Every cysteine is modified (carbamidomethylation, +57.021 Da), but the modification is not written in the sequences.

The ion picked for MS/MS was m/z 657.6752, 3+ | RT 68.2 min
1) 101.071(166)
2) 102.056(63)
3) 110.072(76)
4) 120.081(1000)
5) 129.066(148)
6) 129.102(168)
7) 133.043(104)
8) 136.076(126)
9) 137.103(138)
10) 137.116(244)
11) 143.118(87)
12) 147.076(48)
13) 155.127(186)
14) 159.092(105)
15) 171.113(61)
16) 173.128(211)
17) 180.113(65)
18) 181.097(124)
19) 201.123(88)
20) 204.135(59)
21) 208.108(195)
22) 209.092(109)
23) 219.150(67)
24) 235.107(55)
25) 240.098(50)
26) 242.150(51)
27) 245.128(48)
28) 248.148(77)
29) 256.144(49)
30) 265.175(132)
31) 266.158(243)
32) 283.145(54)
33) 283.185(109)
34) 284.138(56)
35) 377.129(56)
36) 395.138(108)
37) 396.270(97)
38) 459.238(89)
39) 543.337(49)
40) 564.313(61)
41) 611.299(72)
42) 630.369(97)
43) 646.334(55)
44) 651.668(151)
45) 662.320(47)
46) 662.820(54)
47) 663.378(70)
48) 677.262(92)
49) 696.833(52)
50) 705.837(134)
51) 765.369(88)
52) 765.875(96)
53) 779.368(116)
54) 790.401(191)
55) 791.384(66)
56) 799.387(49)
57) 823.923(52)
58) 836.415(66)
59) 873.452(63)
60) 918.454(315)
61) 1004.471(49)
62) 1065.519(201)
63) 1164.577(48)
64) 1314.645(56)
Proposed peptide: QPVSER(+10)LDFVCSFLQK(+8)
Confidence in the match: high
Not ruled out: none
PTMs: a heavy SILAC label on R6 and a heavy SILAC label on K16
Formula: C75[13C]12H137N17[15N]6O26S
Calculated mass: 1970.0051 Da
Bond coverage: 8 of 15
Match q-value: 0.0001
From protein: Nuclear mitotic apparatus protein 1 (NUMA1, Q14980)
Position in protein: 55-70
Organism: Homo sapiens
Order not shown by the fragments: Q1-P2, S4-V10
Labelled peaks:
| m/z | ion |
|---|---|
| 101.071 | a1+ |
| 102.056 | E immonium |
| 120.081 | F immonium |
| 133.043 | C(cam) immonium |
| 137.116 | y1-H2O+ |
| 155.127 | y1+ |
| 208.108 | b2-H2O+ |
| 209.092 | b2-NH3+ |
| 235.107 | int. SF |
| 242.150 | int. LQ |
| 265.175 | y2-H2O+ |
| 266.158 | y2-NH3+ |
| 283.185 | y2+ |
| 377.129 | int. CSF-H2O |
| 395.138 | int. CSF |
| 396.270 | y3+ |
| 459.238 | b8-H2O++ |
| 543.337 | y4+ |
| 630.369 | y5+ |
| 651.668 | prec-H2O+++ |
| 662.320 | b11-H2O++ |
| 662.820 | b11-NH3++ |
| 705.837 | b12-H2O++ |
| 779.368 | b13-H2O++ |
| 790.401 | y6+ |
| 823.923 | y13++ |
| 836.415 | b14-NH3++ |
| 873.452 | y14++ |
| 918.454 | b8-NH3+ |
| 1065.519 | b9-NH3+ |

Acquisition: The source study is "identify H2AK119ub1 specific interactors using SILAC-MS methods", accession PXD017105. Organism(s): Homo sapiens. Protein cleavage by trypsin. Note that the data were acquired on Q Exactive with HCD fragmentation.